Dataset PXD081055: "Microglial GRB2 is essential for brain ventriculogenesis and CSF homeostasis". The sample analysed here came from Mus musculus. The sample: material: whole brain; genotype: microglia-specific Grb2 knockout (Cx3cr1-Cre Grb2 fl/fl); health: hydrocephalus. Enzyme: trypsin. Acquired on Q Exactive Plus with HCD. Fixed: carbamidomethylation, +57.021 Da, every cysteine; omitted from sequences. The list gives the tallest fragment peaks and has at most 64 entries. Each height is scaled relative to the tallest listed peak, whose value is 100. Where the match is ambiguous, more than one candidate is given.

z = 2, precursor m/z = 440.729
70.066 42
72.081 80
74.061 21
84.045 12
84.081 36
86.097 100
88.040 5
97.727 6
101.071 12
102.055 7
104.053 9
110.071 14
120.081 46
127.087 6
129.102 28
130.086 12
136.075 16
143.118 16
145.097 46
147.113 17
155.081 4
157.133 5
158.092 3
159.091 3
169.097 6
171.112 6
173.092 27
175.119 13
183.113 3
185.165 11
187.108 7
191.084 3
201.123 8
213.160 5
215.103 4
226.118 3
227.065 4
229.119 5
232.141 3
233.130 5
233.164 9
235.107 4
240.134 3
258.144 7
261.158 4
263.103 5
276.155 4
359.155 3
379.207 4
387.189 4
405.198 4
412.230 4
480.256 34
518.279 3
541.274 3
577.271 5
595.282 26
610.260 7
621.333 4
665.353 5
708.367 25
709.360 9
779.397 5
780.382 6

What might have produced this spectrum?
TALDTFGR (99%)

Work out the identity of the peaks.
[(86.10, "imm L/I"), (120.08, "imm F"), (145.10, "a2"), (480.26, "y4"), (173.09, "b2"), (595.28, "y5"), (708.37, "y6"), (74.06, "a1"), (175.12, "y1"), (201.12, "int LD-CO"), (229.12, "int LD"), (88.04, "imm D"), (779.40, "y7"), (577.27, "y5-H2O"), (155.08, "b2-H2O"), (379.21, "y3"), (232.14, "y2"), (158.09, "y1-NH3")]

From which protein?
Peroxisomal multifunctional enzyme type 2 (Hsd17b4, P51660), residues 85 to 92.